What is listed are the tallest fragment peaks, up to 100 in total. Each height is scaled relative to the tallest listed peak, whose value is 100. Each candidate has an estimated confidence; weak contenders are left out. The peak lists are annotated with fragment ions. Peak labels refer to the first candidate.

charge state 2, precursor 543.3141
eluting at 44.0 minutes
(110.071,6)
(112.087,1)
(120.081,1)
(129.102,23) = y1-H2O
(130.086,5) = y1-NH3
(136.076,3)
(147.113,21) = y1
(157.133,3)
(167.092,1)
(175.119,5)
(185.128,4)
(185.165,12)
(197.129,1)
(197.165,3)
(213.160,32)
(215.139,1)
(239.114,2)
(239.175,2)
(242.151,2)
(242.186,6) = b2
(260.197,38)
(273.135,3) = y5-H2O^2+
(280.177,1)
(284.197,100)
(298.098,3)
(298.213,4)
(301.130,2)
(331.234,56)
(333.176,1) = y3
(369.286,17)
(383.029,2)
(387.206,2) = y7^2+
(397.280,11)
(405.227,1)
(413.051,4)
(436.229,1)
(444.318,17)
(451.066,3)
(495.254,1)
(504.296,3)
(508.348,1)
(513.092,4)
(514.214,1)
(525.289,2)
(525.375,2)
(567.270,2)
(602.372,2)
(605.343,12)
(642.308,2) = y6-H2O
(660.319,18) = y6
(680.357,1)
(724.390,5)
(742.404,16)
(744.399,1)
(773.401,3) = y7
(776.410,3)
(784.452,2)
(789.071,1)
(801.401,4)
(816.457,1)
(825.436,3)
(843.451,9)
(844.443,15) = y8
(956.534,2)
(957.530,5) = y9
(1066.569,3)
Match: KIAIPTEGEK
Est. probability: 99%
Alternative assignments: n/a
Modifications: none; Chemical formula: C48H84N12O16; Monoisotopic mass: 1084.6128 Da; Precursor mass error: +0.8 ppm; Bond coverage: 6 of 9; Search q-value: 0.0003; Order not shown by the fragments: P5-E7, G8-E9

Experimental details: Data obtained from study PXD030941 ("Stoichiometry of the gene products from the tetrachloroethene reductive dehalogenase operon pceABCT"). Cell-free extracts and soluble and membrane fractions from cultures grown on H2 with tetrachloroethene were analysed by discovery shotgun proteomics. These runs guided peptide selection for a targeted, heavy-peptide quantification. Proteins were cut into peptides with trypsin. Which instrument? Orbitrap Exploris 480.